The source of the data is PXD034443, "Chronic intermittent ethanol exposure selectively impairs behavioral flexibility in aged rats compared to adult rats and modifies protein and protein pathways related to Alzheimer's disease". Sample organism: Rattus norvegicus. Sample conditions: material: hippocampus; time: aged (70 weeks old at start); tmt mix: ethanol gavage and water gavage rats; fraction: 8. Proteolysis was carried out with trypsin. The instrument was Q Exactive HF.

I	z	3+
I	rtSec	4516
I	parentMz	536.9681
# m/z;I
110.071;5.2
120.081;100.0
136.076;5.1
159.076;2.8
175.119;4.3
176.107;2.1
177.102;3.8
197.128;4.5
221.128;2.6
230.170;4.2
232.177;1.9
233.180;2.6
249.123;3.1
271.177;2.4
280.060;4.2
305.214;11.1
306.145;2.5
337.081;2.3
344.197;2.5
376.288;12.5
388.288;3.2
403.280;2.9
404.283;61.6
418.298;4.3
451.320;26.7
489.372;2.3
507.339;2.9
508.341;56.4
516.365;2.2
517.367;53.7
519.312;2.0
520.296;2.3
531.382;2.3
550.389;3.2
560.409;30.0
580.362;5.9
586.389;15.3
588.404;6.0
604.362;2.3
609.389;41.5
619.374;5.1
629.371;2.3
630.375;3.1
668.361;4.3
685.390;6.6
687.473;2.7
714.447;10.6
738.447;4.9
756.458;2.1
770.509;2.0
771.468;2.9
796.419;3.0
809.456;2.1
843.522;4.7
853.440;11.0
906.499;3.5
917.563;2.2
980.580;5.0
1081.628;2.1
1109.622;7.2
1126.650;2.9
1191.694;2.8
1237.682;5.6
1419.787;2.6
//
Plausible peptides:
- (tmtpro)-VIC(triox)QGFTGK(tmtpro)	0.90
Elemental formula: C58[13C]14H119N13[15N]4O21S
Precursor error: -0.8 ppm
Bonds covered: 8 of 8
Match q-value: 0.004
Observed mass: 1607.882 Da
Residues the ladder does not order: none
Assignments: 120.081 = immonium F; 159.076 = internal TG; 221.128 = internal FT-CO; 249.123 = internal FT; 280.060 = internal C(triox)Q; 305.214 = tag ion; 306.145 = internal GFT; 337.081 = internal C(triox)QG; 376.288 = a1; 404.283 = b1; 451.320 = y1; 489.372 = a2; 508.341 = y2; 517.367 = b2; 609.389 = y3; 668.361 = b3; 738.447 = y4-H2O; 756.458 = y4; 796.419 = b4; 853.440 = b5